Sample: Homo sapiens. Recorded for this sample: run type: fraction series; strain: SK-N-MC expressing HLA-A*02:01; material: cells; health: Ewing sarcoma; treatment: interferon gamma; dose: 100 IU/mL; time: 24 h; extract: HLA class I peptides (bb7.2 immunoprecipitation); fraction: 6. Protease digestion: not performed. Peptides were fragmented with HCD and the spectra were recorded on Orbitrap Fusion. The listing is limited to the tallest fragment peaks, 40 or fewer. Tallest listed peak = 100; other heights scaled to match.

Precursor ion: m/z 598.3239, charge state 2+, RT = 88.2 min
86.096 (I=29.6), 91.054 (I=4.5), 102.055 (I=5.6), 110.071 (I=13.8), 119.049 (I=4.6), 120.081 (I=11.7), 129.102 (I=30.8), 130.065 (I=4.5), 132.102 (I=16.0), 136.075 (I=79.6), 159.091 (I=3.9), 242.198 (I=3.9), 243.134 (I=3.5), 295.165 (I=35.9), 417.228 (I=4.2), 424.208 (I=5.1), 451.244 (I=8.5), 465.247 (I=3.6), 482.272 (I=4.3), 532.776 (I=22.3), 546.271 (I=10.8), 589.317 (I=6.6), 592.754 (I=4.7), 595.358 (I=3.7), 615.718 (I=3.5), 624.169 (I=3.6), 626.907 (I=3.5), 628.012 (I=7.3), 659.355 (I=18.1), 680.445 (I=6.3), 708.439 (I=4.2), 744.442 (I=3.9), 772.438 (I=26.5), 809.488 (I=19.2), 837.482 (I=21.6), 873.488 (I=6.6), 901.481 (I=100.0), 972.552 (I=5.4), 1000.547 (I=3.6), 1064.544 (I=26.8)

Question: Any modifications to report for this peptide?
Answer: Yes, this peptide carries oxidation on M3.

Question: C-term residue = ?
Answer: L/I = leucine or isoleucine.

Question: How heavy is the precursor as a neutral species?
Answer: Subtract 1.00728 from the m/z and multiply the result by 2: 1194.633 Da.

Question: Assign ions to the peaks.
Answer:
- 86.096: immonium L/I
- 102.055: immonium E
- 132.102: y1
- 136.075: immonium Y
- 242.198: a2
- 243.134: int(EL)
- 295.165: y2
- 417.228: b3
- 424.208: y3
- 451.244: b7^2
- 482.272: b4-CH4SO
- 532.776: b8^2
- 546.271: b4
- 589.317: prec-H2O^2
- 595.358: b5-CH4SO
- 659.355: b5
- 708.439: b6-CH4SO
- 744.442: a6
- 772.438: b6
- 837.482: b7-CH4SO
- 873.488: a7
- 901.481: b7
- 1000.547: b8-CH4SO
- 1064.544: b8

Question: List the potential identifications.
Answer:
1. RIM[Oxidation]ELLEYI, probability 0.99

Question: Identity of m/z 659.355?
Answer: The signal at m/z 659.355 is annotated b5: the first 5 residues (RIMEL), charge 1+.